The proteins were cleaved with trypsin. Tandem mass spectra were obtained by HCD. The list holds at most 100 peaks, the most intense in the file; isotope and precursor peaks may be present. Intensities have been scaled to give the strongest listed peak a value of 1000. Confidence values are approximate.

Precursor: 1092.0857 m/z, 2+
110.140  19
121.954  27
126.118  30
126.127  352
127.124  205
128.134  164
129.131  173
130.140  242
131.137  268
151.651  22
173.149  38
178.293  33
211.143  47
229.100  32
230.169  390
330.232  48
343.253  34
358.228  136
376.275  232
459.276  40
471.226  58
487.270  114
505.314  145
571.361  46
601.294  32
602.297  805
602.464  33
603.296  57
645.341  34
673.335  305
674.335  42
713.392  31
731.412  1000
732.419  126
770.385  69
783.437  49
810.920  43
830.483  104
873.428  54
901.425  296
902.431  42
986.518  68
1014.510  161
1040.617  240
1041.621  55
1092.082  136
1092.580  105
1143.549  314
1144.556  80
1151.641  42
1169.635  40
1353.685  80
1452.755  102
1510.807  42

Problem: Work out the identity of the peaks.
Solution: [(376.275, "y1"), (505.314, "y2"), (731.412, "y4"), (830.483, "y5"), (1040.617, "y7"), (358.228, "b1"), (487.270, "b2"), (602.297, "b3"), (673.335, "b4"), (770.385, "b5"), (901.425, "b6"), (1014.510, "b7"), (1143.549, "b8"), (1353.685, "b10"), (1452.755, "b11"), (1151.641, "y8-H2O"), (330.232, "a1"), (459.276, "a2"), (645.341, "a4"), (873.428, "a6"), (986.518, "a7"), (1092.082, "precursor²⁺"), (211.143, "internal PL"), (229.100, "internal PM"), (471.226, "internal PMIE"), (230.169, "tag ion"), (126.118, "reporter"), (126.127, "reporter"), (127.124, "reporter"), (128.134, "reporter"), (129.131, "reporter"), (130.140, "reporter"), (131.137, "reporter"), (603.296, "b3 iso1"), (674.335, "b4 iso1"), (732.419, "y4 iso1"), (902.431, "b6 iso1"), (1041.621, "y7 iso1"), (1092.580, "precursor²⁺ iso1"), (1144.556, "b8 iso1")]

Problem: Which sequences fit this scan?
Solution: [TMT6plex]-QEDAPMIEPLVPEEK[TMT6plex] - very strong

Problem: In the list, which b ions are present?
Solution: b1, b2, b3, b4, b5, b6, b7, b8, b10 and b11.